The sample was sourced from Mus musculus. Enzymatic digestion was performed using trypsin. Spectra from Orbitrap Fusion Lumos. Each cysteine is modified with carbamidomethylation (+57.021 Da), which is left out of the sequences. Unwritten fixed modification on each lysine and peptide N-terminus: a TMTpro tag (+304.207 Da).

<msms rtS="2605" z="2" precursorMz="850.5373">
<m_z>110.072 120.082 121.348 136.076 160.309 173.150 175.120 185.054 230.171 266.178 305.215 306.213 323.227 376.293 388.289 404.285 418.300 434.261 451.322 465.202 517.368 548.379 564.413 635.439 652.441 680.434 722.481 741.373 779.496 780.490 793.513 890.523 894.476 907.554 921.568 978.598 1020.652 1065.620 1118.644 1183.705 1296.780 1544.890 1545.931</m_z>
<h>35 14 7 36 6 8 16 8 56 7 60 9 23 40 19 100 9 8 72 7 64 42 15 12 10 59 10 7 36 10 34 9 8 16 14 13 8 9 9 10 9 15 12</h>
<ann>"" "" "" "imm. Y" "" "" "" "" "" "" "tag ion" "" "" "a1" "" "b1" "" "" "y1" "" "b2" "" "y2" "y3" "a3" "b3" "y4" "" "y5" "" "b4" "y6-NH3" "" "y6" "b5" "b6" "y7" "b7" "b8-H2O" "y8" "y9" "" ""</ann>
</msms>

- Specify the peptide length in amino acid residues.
  Residues: 10.

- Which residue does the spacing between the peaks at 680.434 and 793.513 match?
  Here the gap is 113.079, a match for leucine or isoleucine (L/I) with its residue mass of 113.084.

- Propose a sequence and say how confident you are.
  VIYLQGSALK
Confidence: 0.99
Close rivals: n/a

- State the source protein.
  Potassium channel subfamily T member 1 (Kcnt1, Q6ZPR4), residues 396 to 405 (shared; other genes: 1).